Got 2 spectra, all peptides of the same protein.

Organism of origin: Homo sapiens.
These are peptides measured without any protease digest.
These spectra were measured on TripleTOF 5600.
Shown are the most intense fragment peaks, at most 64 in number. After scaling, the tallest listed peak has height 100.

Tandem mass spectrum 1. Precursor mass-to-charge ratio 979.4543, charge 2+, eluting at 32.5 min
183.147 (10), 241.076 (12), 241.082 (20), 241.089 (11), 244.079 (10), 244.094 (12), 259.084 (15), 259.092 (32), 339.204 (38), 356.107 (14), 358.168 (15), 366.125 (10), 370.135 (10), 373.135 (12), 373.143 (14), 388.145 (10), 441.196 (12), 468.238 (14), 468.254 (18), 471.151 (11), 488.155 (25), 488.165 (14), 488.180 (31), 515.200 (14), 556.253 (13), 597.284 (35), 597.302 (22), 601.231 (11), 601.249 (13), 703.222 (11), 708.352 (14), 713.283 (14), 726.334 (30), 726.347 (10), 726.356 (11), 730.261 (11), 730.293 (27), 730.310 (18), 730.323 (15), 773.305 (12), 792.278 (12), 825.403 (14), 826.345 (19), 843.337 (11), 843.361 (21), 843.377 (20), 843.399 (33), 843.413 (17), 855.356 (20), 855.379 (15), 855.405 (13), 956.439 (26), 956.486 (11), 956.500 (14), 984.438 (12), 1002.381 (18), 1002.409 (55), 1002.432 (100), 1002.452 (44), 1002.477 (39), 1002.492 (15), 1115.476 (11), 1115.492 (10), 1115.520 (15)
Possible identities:
* NEEDIEIIPIQEEEEE 90%
Ions assigned:
244.094  b2
259.092  y2-H2O
339.204  internal PIQ
356.107  b3-NH3
358.168  internal EDI
373.135  b3
468.254  internal PIQE
488.165  b4
597.284  internal PIQEE
601.249  b5
726.334  internal PIQEEE
730.293  b6
826.345  b7-NH3
843.377  b7
1002.432  y8
1115.520  y9

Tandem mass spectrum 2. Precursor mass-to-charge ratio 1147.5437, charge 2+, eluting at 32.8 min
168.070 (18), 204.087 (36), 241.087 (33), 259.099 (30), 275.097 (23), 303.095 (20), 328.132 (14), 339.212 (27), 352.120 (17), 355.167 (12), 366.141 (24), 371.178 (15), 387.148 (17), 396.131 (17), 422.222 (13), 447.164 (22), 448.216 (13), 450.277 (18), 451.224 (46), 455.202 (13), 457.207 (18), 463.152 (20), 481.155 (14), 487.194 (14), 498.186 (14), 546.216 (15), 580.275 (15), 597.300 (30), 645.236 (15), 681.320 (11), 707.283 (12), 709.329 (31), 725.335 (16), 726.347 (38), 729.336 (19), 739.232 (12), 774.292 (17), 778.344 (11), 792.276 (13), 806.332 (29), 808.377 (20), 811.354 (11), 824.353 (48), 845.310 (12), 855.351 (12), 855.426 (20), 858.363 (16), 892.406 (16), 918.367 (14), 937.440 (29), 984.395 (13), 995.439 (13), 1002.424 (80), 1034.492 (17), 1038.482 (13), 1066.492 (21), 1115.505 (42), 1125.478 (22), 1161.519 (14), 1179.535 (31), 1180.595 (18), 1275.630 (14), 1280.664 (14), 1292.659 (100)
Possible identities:
* [Gln->pyro-Glu]-QPKNEEDIEIIPIQEEEEE 99%
Ions assigned:
259.099  y2-H2O
387.148  internal QEE
451.224  b4
580.275  b5
681.320  a6
709.329  b6
774.292  y6-H2O
792.276  y6
806.332  b7-H2O
824.353  b7
937.440  b8
984.395  y8-H2O
1002.424  y8
1034.492  y17-H2O++
1038.482  a9
1066.492  b9
1115.505  y9
1161.519  b10-H2O
1179.535  b10
1275.630  b11-NH3
1292.659  b11

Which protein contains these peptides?
B-lymphocyte antigen CD20 (MS4A1, P11836).

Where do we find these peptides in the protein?
QPKNEEDIEIIPIQEEEEE (255-273), NEEDIEIIPIQEEEEE (258-273).

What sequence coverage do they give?
A total of 19 of 297 residues (6%).